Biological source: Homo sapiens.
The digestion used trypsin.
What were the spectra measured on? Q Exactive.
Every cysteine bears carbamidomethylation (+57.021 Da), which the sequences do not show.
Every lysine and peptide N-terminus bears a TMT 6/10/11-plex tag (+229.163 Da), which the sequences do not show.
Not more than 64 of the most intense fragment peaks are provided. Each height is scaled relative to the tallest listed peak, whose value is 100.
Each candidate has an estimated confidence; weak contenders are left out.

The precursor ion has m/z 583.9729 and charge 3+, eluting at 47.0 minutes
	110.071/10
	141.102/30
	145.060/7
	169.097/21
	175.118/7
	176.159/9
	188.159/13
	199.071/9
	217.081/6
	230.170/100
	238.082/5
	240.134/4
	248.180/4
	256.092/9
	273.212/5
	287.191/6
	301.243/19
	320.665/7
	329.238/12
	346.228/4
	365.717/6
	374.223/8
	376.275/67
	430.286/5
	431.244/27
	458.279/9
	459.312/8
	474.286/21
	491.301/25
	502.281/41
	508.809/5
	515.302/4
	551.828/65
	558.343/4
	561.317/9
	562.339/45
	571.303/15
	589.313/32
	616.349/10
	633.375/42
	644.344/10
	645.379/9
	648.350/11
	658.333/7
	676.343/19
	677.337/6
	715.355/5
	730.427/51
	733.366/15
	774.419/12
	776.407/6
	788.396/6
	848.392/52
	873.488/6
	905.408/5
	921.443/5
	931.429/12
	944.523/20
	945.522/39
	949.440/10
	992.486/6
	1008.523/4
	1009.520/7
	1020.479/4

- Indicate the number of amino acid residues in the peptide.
  Number of residues: 15.

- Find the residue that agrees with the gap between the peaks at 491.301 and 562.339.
  Gap 71.038: alanine (A), residue mass 71.037.

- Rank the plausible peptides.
  GSGASSGDTAPAADK
Certainty: near certain, 99%

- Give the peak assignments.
    376.275 y1
  491.301 y2
  562.339 y3
  633.375 y4
  730.427 y5
  365.717 y5^2
  287.191 b1
  374.223 b2
  431.244 b3
  502.281 b4
  589.313 b5
  676.343 b6
  733.366 b7
  848.392 b8
  949.440 b9
  1020.479 b10
  616.349 y4-NH3
  571.303 b5-H2O
  658.333 b6-H2O
  715.355 b7-H2O
  931.429 b9-H2O
  346.228 a2
  474.286 a4
  561.317 a5
  648.350 a6
  921.443 a9
  992.486 a10
  141.102 int AP-CO
  145.060 int SG
  169.097 int AP
  199.071 int DT-H2O
  217.081 int DT
  240.134 int APA
  230.170 cleaved tag